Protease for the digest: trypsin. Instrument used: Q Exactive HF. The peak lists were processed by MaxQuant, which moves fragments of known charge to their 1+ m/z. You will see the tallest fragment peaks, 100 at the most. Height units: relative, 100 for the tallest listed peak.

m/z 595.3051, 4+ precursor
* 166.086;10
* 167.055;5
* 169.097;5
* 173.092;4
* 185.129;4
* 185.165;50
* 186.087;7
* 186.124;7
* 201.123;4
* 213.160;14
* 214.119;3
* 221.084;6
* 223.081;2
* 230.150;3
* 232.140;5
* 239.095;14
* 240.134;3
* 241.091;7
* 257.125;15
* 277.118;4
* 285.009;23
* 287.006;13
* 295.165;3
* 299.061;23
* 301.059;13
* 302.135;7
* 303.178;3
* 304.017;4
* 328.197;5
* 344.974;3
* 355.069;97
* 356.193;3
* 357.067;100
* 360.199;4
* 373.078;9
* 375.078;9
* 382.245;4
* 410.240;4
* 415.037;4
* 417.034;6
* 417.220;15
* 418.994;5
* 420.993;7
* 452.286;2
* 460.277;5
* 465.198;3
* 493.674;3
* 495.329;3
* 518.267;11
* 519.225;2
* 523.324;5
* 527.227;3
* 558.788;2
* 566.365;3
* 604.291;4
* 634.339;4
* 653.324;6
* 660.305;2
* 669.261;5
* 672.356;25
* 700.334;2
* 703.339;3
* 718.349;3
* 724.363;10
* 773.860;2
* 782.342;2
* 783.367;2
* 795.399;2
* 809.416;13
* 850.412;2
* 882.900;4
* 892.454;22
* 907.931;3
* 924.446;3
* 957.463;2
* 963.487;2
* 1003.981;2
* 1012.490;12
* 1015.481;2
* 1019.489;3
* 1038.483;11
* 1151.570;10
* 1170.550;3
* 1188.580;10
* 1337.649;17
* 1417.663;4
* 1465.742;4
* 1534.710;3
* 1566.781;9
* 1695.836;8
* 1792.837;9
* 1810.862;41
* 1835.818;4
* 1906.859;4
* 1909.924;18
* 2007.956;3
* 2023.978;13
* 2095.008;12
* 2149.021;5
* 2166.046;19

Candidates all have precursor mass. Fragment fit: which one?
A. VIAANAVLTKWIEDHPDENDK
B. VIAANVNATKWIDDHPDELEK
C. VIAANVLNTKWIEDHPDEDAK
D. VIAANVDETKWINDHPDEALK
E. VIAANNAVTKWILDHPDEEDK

Answer: D
The b and y ions that match come to 6 for A, 8 for B, 8 for C, 18 for D and 6 for E.

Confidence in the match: 99%
Ions assigned:
185.165  a2
213.160  b2
257.125  int AAN
356.193  int AANV
460.277  y4
604.291  y15^3
672.356  y6
809.416  y7
924.446  y8
1003.981  y17-17^2
1012.490  y17^2
1015.481  b18-18^2
1038.483  y9
1151.570  y10
1337.649  y11
1465.742  y12
1566.781  y13
1695.836  y14
1792.837  y15-18
1810.862  y15
1909.924  y16
2023.978  y17
2095.008  y18
2149.021  y19-17
2166.046  y19